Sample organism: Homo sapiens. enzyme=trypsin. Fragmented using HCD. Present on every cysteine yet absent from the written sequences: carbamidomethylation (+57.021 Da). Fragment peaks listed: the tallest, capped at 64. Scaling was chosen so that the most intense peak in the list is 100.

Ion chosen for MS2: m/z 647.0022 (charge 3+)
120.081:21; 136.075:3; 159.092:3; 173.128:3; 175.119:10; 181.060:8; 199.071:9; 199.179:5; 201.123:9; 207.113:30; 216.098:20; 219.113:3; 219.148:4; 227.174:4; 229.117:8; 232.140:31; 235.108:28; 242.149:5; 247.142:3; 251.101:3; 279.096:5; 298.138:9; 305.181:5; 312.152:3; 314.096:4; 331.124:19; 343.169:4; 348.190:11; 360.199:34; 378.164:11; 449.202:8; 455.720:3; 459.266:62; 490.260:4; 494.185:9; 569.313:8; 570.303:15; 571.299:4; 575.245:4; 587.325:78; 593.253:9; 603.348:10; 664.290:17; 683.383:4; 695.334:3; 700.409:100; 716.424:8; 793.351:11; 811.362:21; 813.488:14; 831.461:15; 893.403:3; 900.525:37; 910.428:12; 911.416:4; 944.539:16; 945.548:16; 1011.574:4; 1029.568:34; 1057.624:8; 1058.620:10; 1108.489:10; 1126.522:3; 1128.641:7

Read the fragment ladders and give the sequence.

The precursor ion at m/z 647.0022 carries charge 3+, so its neutral mass is 1937.985 Da.

Beginning at water plus a proton (19.018), read the y ions from the C-terminus:
y1 175.119: +156.101 = R
y2 232.140: +57.021 = G
y3 360.199: +128.059 = Q
y4 459.266: +99.067 = V
y5 587.325: +128.059 = Q
y6 700.409: +113.084 = L/I
y7 813.488: +113.079 = L/I
y8 900.525: +87.037 = S
y9 1029.568: +129.043 = E
y10 1128.641: +99.073 = V
MH+ - last y ion: 810.35 = a gap that this step does not resolve

Here is the b series, read from the N-terminus and starting from a proton (1.007):
b2 216.098: +215.091 = a gap that fits N + T, or Q + S (order open)
b3 331.124: +115.026 = D
b4 494.185: +163.061 = Y
b5 593.253: +99.068 = V
b6 664.290: +71.037 = A
b7 811.362: +147.072 = F
b8 910.428: +99.066 = V

These steps get as far as (215.091 Da)DYVAFVESLLQVQGR, leaving the gaps open. Read L as L or I.

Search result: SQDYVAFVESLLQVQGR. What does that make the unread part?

Gap 215.091 -> SQ (215.091)
Total: 1937.985 Da calculated, 1937.985 Da from the precursor.

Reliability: 0.99
Peak identities:
  175.12 y1
  232.14 y2
  360.20 y3
  459.27 y4
  587.33 y5
  700.41 y6
  813.49 y7
  900.53 y8
  1029.57 y9
  1128.64 y10
  216.10 b2
  331.12 b3
  494.19 b4
  593.25 b5
  664.29 b6
  811.36 b7
  910.43 b8
  343.17 y3-NH3
  570.30 y5-NH3
  683.38 y6-NH3
  199.07 b2-NH3
  314.10 b3-NH3
  575.25 b5-H2O
  793.35 b7-H2O
  893.40 b8-NH3
  1108.49 b10-H2O
  173.13 int(SL-CO)
  199.18 int(LL-CO)
  201.12 int(SL)
  219.11 int(AF)
  219.15 int(FV-CO)
  227.17 int(LL)
  229.12 int(VE)
  242.15 int(LQ)
  247.14 int(FV)
  251.10 int(DY-CO)
  279.10 int(DY)
  378.16 int(DYV)
  449.20 int(DYVA)
  120.08 imm. F
  136.08 imm. Y